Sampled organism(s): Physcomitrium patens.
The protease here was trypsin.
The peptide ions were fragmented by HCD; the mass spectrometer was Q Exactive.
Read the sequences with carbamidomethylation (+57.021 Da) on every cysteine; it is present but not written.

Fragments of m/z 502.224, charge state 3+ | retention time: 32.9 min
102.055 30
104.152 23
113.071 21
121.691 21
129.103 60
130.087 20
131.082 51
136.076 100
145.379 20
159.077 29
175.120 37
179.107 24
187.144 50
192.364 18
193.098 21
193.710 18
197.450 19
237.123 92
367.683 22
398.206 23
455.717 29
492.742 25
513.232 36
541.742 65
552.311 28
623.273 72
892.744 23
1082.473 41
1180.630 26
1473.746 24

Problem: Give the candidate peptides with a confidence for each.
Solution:
- ASTYGDDNEGGYKK, probability 0.99

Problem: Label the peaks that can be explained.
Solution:
imm E	102.055
y1-18	129.103
y1-17	130.087
a2	131.082
imm Y	136.076
b2	159.077
y7^2+	398.206
y8^2+	455.717
y9^2+	513.232
y10^2+	541.742
y5	552.311
y11^2+	623.273
y10	1082.473

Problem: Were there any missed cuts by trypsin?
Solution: Cleavage did not occur after K13; the total is 1.

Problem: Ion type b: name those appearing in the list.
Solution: b2.

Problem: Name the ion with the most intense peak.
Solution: That peak, m/z 136.076, is imm Y: the immonium ion of tyrosine.